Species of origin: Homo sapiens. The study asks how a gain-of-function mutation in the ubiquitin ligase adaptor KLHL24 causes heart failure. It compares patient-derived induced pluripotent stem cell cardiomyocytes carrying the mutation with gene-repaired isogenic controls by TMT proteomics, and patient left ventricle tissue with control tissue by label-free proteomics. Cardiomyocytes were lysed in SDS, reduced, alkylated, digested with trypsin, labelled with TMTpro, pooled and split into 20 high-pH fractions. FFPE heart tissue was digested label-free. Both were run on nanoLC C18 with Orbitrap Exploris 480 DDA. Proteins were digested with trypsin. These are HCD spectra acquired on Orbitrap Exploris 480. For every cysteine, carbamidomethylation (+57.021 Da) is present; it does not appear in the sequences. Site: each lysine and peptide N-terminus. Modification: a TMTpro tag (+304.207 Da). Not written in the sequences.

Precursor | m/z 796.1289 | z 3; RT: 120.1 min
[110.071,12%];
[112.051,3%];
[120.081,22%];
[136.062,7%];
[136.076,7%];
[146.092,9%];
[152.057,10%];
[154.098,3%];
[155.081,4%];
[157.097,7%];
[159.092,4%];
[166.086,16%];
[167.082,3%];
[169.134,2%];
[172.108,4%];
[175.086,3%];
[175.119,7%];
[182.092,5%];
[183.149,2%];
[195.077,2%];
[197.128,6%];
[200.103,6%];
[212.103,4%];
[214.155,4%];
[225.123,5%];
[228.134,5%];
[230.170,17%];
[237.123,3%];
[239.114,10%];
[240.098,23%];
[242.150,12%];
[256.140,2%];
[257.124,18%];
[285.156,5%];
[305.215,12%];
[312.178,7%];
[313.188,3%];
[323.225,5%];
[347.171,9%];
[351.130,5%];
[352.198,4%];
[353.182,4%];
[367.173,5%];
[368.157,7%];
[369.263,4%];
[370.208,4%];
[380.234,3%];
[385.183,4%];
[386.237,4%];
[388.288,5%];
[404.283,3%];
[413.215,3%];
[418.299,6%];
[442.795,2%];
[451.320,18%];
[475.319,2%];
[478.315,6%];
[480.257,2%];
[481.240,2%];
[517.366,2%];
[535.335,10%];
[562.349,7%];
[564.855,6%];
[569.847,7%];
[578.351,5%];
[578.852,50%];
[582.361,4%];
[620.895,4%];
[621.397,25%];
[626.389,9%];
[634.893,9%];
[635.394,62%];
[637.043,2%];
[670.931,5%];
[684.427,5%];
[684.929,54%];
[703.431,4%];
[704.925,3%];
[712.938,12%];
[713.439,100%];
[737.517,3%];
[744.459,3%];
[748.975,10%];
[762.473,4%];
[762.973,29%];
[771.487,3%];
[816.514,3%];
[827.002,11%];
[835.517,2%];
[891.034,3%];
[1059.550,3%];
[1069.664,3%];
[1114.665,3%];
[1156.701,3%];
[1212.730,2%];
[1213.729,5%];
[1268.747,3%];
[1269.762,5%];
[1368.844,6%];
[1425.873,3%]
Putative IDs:
1. KFANSLVGVQQQLQAF [99%]
PTMs: only the fixed ones; Chemical formula: C97[13C]14H178N24[15N]4O29; Calculated monoisotopic mass: 2385.3666 Da; Backbone bonds with an ion: 13 of 15; Protein: Spectrin beta chain, non-erythrocytic 1 (SPTBN1, Q01082); Location: 329-344; Neutral mass: 2385.365 Da; Stretches of unproven order: Q12-Q14
Fragment matches:
imm(F): 120.081
internal VG: 157.097
y1: 166.086
internal QA-CO: 172.108
internal QA: 200.103
internal QL-CO: 214.155
internal VQ: 228.134
y2: 237.123
internal QL: 242.150
internal QQ: 257.124
internal GVQ: 285.156
intact tag: 305.215
internal LQA: 313.188
y3-H2O: 347.171
b1^2: 369.263
internal QQL: 370.208
internal QQQ: 385.183
internal GVQQ: 413.215
b2^2: 442.795
b3^2: 478.315
b4^2: 535.335
b5-H2O^2: 569.847
b5^2: 578.852
b6-H2O^2: 626.389
b6^2: 635.394
b7^2: 684.929
b8-NH3^2: 704.925
b8^2: 713.439
b1: 737.517
b9^2: 762.973
b10^2: 827.002
b11^2: 891.034
b4: 1069.664
b5: 1156.701
b7: 1368.844
b8: 1425.873